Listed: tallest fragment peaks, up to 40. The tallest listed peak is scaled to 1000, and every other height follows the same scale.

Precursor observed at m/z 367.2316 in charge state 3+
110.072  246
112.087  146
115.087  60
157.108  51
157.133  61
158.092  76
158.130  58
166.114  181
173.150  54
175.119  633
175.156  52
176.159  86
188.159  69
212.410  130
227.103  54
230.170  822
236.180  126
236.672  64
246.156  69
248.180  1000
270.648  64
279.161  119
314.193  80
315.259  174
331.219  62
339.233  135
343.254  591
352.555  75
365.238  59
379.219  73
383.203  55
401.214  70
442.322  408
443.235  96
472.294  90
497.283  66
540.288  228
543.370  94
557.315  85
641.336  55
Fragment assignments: tag ion = 230.170 | y1+ = 175.119 | b1+ = 343.254 | b2+ = 442.322 | y4-NH3+ = 540.288 | y2++ = 166.114 | a1+ = 315.259 | immonium R-NH3 = 112.087 | y4++ = 279.161 | y3-NH3+ = 443.235 | b3+ = 543.370 | y4+ = 557.315 | y2-NH3+ = 314.193 | y1-NH3+ = 158.092 | y6++ = 379.219 | y4-NH3++ = 270.648 | y2+ = 331.219 | y5-NH3+ = 641.336 | int. PER = 383.203 | int. PE = 227.103 | y1-H2O+ = 157.108
Candidate peptides:
1. (tmt)-IVTPERR | probable
Modified residues: a TMT 6/10/11-plex tag on the N-terminus | Calculated mass: 1098.6712 Da | Error: +1.6 ppm | Measured neutral mass: 1098.673 Da

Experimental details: Material from Equus caballus was analysed. Sample details: strain: Thoroughbred; material: gluteus medius muscle; mixed groups: 5 RER-susceptible and 5 control horses in one TMT11 multiplex. The peptides result from digestion with trypsin. The experiment used Q Exactive HF as its mass spectrometer.